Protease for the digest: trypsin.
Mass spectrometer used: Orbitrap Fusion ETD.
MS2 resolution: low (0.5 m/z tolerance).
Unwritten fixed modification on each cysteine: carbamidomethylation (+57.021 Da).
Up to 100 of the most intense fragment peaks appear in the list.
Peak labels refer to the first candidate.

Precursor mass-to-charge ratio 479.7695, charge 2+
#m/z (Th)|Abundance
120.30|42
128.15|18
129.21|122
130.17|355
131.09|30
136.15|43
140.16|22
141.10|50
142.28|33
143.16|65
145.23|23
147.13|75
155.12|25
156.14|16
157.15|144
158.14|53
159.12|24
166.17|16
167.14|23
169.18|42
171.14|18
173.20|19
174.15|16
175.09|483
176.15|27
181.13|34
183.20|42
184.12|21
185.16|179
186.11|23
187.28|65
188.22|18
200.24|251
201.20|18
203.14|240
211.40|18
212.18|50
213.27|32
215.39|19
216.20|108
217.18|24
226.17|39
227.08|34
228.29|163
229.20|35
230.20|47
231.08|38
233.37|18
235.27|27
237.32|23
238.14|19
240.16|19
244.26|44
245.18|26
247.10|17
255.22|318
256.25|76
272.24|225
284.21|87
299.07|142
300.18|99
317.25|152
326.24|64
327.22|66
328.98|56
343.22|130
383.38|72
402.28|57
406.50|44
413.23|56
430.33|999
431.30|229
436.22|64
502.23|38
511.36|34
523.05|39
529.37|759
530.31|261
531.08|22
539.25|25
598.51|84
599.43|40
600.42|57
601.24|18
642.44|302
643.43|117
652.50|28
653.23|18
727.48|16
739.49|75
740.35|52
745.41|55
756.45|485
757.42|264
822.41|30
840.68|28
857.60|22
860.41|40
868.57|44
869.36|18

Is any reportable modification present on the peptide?
No, none to report.

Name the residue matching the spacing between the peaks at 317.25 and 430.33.
Observed difference: 113.08. Matching residue: leucine or isoleucine (L/I). Residue mass: 113.08.

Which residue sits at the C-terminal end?
R = arginine.

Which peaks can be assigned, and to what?
175.09 → y1
317.25 → y3
430.33 → y4
529.37 → y5
642.44 → b6
157.15 → y1-18
228.29 → y2-18
169.18 → b2-18
402.28 → a4
431.30 → y4 M+1
530.31 → y5 M+1
643.43 → b6 M+1

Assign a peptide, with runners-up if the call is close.
EGKDVIAAR (0.85)

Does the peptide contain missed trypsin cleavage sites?
1 skipped, after K3.

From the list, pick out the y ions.
y1, y3, y4 and y5.

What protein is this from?
Outer membrane protein/protective antigen OMA87-like protein (NU08_1872, A0A444VZS6, Flavobacterium anhuiense), residues 217 to 225.